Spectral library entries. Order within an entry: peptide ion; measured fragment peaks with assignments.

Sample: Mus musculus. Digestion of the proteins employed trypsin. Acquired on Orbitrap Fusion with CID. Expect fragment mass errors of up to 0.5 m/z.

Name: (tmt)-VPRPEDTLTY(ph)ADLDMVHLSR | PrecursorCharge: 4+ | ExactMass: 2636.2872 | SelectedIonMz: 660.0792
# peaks
256.61, 19 (y(4)^2)
262.16, 10 (y(2))
329.20, 6 (b(1))
372.08, 30
375.28, 20 (y(3))
376.26, 14
429.44, 19 (y(7)^2)
462.48, 21 (b(6)^2)
473.51, 7
477.13, 9
485.89, 61 (y(8)^2)
486.86, 8
488.95, 11
512.29, 83 (y(4))
513.38, 25 (y(4) M+1)
543.48, 7 (y(9)^2)
547.29, 6
569.18, 9
570.04, 8
596.47, 7
602.06, 7
609.80, 7
611.25, 59 (y(5))
612.35, 16 (y(5) M+1)
619.83, 23 (b(9)^2)
620.86, 16
627.32, 43
631.45, 14
635.96, 47
640.61, 28
643.49, 8
644.28, 7
646.27, 7
646.91, 9
651.41, 38
653.23, 9
690.16, 7
741.53, 18 (b(10)^2)
742.15, 9
742.92, 31
751.13, 15 (y(12)^2)
752.59, 8
755.24, 26 (b(17)^3)
777.22, 8 (b(11)^2)
783.86, 10
792.62, 7
816.00, 9
825.57, 14 (b(12)-18^2)
834.37, 83 (b(12)^2)
835.21, 100
857.38, 26 (y(7))
858.33, 32 (y(14)^2)
890.90, 14 (b(13)^2)
891.66, 8
899.77, 9
924.28, 7
931.25, 6
939.62, 20 (b(14)-18^2)
948.34, 47 (b(14)^2)
949.18, 77
1013.90, 8 (b(15)^2)
1014.54, 9
1015.31, 7
1064.26, 8
Match confidence: fairly confident

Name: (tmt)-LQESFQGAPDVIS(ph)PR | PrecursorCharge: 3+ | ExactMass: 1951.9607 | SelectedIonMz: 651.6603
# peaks
272.31, 7 (y(2))
276.20, 4
367.24, 3
376.28, 4
383.33, 9 (y(7)-98^2)
401.37, 4
408.89, 12
432.35, 59 (y(7)^2)
439.08, 6 (y(3))
463.93, 4
467.60, 7
472.58, 4
473.49, 3
481.78, 9 (b(6)^2)
501.21, 3
510.32, 98 (b(7)^2)
519.45, 3
529.57, 4
537.02, 5
545.92, 81 (b(8)^2)
552.08, 8 (y(4))
553.45, 3 (y(5)-98)
558.20, 4
560.28, 10 (y(10)^2)
578.66, 5
589.87, 4
593.77, 3
600.37, 5 (b(3))
610.03, 5
612.59, 4
618.01, 6
619.16, 8
626.73, 8
627.79, 5
629.52, 7
631.95, 18
632.84, 3
633.82, 5 (y(11)^2)
635.24, 10
641.41, 5
669.37, 9 (b(4)-18)
687.33, 11 (b(4))
701.54, 5
737.38, 4
740.79, 6
748.98, 3
756.31, 4
758.05, 15 (b(12)^2)
765.87, 5
766.90, 4
791.37, 4
796.26, 3
816.44, 4 (b(5)-18)
818.54, 3
834.48, 9 (b(5))
863.49, 100 (y(7))
864.39, 13 (y(7) M+1)
865.24, 5
934.18, 4
962.55, 7 (b(6))
991.38, 13 (y(9))
992.45, 5 (y(9) M+1)
1090.65, 26 (b(8))
1091.58, 5 (b(8) M+1)
Match confidence: confident